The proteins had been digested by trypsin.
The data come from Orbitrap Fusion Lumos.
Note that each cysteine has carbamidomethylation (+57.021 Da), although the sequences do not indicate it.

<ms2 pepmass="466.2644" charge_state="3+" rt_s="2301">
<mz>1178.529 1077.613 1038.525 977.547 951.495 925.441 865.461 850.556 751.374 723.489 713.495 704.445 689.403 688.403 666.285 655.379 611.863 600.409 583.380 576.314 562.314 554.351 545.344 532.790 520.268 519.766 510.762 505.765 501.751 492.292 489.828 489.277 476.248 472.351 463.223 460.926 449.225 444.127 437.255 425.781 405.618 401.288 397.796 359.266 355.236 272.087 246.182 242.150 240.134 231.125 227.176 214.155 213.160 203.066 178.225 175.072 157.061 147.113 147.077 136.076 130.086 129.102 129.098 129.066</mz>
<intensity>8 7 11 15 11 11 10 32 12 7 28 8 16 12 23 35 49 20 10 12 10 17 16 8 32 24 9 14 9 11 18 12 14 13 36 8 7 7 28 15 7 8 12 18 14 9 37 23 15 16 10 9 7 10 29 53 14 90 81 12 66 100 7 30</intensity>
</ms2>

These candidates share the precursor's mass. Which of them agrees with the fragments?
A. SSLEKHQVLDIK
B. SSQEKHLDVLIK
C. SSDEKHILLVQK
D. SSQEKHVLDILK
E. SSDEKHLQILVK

Selected: E, SSDEKHLQILVK.

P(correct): 99%
Fragment annotation: 129.102 -> y1-H2O; 130.086 -> y1-NH3; 147.077 -> a2; 147.113 -> y1; 157.061 -> b2-H2O; 175.072 -> b2; 203.066 -> int. SD; 213.160 -> int. LV; 214.155 -> int. LQ-CO; 227.176 -> int. IL; 242.150 -> int. LQ; 246.182 -> y2; 272.087 -> b3-H2O; 355.236 -> int. LQI; 359.266 -> y3; 425.781 -> y7(2+); 437.255 -> y11(3+); 463.223 -> b8(2+); 472.351 -> y4; 489.828 -> y8(2+); 492.292 -> int. HLQI; 510.762 -> b9-H2O(2+); 519.766 -> b9(2+); 545.344 -> y9-H2O(2+); 554.351 -> y9(2+); 576.314 -> b10(2+); 583.380 -> y5-NH3; 600.409 -> y5; 611.863 -> y10(2+); 655.379 -> y11(2+); 666.285 -> b6-H2O; 713.495 -> y6; 850.556 -> y7; 925.441 -> b8; 1038.525 -> b9